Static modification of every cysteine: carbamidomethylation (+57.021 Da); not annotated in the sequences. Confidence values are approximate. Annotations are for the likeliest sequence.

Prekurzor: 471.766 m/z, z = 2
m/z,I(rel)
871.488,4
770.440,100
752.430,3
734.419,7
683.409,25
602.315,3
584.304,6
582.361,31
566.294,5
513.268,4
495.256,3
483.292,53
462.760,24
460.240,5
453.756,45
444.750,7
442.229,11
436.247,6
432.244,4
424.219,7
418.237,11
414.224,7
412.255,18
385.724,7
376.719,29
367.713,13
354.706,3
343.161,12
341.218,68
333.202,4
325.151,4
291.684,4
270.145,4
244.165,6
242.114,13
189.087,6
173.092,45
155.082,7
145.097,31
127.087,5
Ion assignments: 244.165 [y2], 341.218 [y3], 412.255 [y4], 483.292 [y5], 582.361 [y6], 291.684 [y6^2], 683.409 [y7], 770.440 [y8], 385.724 [y8^2], 871.488 [y9], 436.247 [y9^2], 173.092 [b2], 460.240 [b5], 602.315 [b7], 333.202 [y7-H2O^2], 752.430 [y8-H2O], 376.719 [y8-H2O^2], 155.082 [b2-H2O], 242.114 [b3-H2O], 343.161 [b4-H2O], 442.229 [b5-H2O], 513.268 [b6-H2O], 584.304 [b7-H2O], 145.097 [a2], 432.244 [a5], 462.760 [precursor-H2O^2], 189.087 [internal-TS]
Matches:
#1 ATSTVAAPPK [very high, 99%]
PTMs: none; Molecular formula: C41H71N11O14; Calculated monoisotopic mass: 941.5182 Da; Share of listed intensity explained: 81%; Order not shown by the fragments: P9-K10

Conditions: Recorded for this sample: run type: standard. Fragmentation | HCD. Source: synthetic peptides.